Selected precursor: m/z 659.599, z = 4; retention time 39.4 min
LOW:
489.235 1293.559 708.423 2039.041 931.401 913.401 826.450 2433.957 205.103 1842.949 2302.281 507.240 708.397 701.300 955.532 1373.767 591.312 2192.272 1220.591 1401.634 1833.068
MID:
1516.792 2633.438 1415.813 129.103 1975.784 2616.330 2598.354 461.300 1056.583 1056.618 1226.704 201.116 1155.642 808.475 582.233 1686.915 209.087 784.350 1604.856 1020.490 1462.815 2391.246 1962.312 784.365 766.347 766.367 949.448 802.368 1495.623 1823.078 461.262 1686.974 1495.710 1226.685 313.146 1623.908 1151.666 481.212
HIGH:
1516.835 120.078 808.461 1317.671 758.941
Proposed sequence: EPSQGTTTFAVTSILRVAAEDWKK (confidence 0.90)
Intensity explained: 45% | Bond coverage: 7 of 23 | Protein match: Immunoglobulin heavy constant alpha 1 (IGHA1, P01876) | Observed mass: 2634.367 Da | Residues whose order the peaks leave open: E1-T7, S13-D21, W22-K24
Labelled peaks: 461.300 -> y3, 1415.813 -> y12, 708.397 -> y12²⁺, 1516.835 -> y13, 758.941 -> y13²⁺, 808.461 -> y14²⁺, 1686.974 -> y15, 701.300 -> b7, 802.368 -> b8, 949.448 -> b9, 1020.490 -> b10, 1220.591 -> b12, 129.103 -> y1-H2O, 2391.246 -> y22-H2O, 209.087 -> b2-H2O, 481.212 -> b5-H2O, 582.233 -> b6-H2O, 784.350 -> b8-H2O, 931.401 -> b9-H2O, 1516.792 -> b15-NH3, 1842.949 -> b18-NH3, 120.078 -> F immonium

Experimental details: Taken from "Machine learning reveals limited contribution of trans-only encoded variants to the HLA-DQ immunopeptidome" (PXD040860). The origin of the sample is Homo sapiens. Conditions of this sample: run type: fraction series; strain: IHW09013; material: HLA-homozygous B lymphoblastoid cells; medium: RPMI with 15% fetal bovine serum and sodium pyruvate; extract: HLA-DQ-bound peptides (SPVL3 antibody affinity eluate); fraction: RP-HPLC fraction 28. The peptides went into the measurement without being digested by a protease. Recorded on TripleTOF 5600.